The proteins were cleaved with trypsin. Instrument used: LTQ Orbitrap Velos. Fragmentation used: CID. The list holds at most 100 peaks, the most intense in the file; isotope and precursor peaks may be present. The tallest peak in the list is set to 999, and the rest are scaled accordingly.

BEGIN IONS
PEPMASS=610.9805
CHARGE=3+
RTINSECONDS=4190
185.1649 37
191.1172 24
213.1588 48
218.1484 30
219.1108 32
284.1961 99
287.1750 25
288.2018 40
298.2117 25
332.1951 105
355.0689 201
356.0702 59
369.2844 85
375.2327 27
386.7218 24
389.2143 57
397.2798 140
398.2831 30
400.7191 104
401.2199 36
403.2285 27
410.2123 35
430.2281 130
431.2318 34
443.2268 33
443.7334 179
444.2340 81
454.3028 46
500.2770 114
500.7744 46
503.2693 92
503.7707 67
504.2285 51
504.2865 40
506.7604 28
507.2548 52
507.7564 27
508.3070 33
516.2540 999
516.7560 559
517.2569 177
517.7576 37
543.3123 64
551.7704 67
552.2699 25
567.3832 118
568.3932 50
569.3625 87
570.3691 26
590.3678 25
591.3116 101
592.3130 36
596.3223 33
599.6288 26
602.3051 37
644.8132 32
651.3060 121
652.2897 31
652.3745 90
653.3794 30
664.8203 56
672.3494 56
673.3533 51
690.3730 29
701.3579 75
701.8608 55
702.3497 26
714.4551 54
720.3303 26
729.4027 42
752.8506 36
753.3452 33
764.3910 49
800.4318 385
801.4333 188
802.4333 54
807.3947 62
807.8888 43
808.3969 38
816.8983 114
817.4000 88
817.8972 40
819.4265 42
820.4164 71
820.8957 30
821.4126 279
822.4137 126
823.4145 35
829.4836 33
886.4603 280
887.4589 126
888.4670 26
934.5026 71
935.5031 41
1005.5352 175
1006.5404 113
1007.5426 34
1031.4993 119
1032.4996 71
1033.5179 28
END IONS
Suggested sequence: VVKVGDMAPDFELPDAK, probability 0.99
Calculated mass: 1829.9233 Da | Explained intensity: 44% | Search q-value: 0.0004 | Measured neutral mass: 1829.920 Da
Explained peaks:
218.15 y2
430.23 y4
543.31 y5
672.35 y6
819.43 y7
410.21 y7++
1031.50 y9
516.25 y9++
551.77 y10++
752.85 y14++
816.90 y15++
800.43 b8
400.72 b8++
506.76 b10++
644.81 b12++
701.36 b13++
807.39 b15++
401.22 b8++ 13C
431.23 y4 13C
516.76 y9++ 13C
517.26 y9++ 13C2
517.76 y9++ 13C3
552.27 y10++ 13C
701.86 b13++ 13C
801.43 b8 13C
802.43 b8 13C2
817.40 y15++ 13C
817.90 y15++ 13C2
1032.50 y9 13C